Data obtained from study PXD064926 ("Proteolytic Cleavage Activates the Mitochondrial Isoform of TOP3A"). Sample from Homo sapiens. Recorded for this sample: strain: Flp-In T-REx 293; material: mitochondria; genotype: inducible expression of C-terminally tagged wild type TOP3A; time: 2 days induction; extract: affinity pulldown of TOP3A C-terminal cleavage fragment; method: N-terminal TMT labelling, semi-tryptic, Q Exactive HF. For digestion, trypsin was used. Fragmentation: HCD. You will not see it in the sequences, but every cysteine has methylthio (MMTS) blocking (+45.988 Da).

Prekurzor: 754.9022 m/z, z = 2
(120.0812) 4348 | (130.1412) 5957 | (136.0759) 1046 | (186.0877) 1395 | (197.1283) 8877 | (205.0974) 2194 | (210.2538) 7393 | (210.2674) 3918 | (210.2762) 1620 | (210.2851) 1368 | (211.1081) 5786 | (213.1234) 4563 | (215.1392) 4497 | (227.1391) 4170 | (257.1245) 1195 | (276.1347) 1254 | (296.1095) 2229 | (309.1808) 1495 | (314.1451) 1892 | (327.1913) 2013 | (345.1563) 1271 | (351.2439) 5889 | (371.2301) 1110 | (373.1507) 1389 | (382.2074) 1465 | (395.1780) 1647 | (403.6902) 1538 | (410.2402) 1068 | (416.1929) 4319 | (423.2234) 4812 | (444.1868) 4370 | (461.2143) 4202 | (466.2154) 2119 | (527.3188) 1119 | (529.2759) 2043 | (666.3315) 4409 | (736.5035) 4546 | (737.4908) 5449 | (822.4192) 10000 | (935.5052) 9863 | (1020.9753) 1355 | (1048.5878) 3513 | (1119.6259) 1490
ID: FGANAILGVSLAVCK (0.99)
PTMs: only the fixed ones
Error: +0.5 ppm
Backbone bonds with an ion: 10 of 14
Measured neutral mass: 1507.790 Da
Residues the ladder does not order: F1-G2, G8-V9, S10-L11, C14-K15
Explained peaks: y2 296.11 | y3 395.18 | y4 466.22 | y6 666.33 | y8 822.42 | y9 935.51 | y10 1048.59 | y11 1119.63 | b2 205.10 | b3 276.13 | b5 461.21 | b4-17 373.15 | b5-17 444.19 | internal ANA 257.12 | internal GANA 314.15 | internal VSLA 371.23 | immonium F 120.08